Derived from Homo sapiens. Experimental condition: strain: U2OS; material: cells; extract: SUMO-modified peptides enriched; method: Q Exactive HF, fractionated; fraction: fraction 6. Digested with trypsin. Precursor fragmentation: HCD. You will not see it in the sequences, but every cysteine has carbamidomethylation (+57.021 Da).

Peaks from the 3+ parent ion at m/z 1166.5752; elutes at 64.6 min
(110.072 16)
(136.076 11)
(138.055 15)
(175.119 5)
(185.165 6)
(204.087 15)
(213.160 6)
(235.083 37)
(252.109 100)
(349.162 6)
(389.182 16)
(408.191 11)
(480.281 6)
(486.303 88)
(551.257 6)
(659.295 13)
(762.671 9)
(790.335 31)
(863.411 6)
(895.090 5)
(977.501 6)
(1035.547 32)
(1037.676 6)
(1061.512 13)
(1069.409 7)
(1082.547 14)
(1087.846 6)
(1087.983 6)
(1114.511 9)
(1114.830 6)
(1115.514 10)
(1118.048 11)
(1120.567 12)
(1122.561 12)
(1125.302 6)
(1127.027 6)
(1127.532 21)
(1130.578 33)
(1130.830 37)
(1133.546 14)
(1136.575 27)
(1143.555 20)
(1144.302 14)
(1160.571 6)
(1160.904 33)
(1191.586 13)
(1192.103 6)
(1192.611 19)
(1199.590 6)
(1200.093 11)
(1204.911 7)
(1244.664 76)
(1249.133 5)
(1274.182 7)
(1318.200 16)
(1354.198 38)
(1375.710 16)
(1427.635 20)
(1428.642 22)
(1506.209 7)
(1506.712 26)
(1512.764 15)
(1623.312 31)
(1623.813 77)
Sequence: NHPFYMPLNPTDPLLAYHMPGLYNVDPTIR selected as M+1, 90%
Mods: none; Chemical formula: C162H238N40O43S2; Bonds covered: 13 of 29; Measured neutral mass: 3496.704 Da (M+1 peak); Order not fixed by the main ion series: N1-H2, F4-Y5, P7-L8, P10-D12, P13-Y17, P20-L22, Y23-D26, P27-I29
Fragment assignments: 252.109 b2; 486.303 y4; 1623.813 y28++ isotope; 1244.664 y11; 1354.198 y24++; 235.083 b2-NH3; 1160.904 prec-NH3+++ isotope; 1130.578 y10-NH3; 1035.547 y18++; 1623.312 y28++; 790.335 b6; 1506.712 b26++ isotope; 1428.642 b12 isotope; 1127.532 b19++ isotope; 1427.635 b12; 1192.611 y21++ isotope; 1375.710 y12; 110.072 H immonium; 1512.764 y13; 1082.547 y28+++; 1061.512 b18++; 659.295 b5; 408.191 internal-PFY; 136.076 Y immonium; 1115.514 b9 isotope; 1114.511 b9; 1506.209 b26++; 1127.027 b19++; 1160.571 prec-NH3+++; 977.501 y8; 349.162 b3; 1192.103 y21++; 1249.133 y22++; 175.119 y1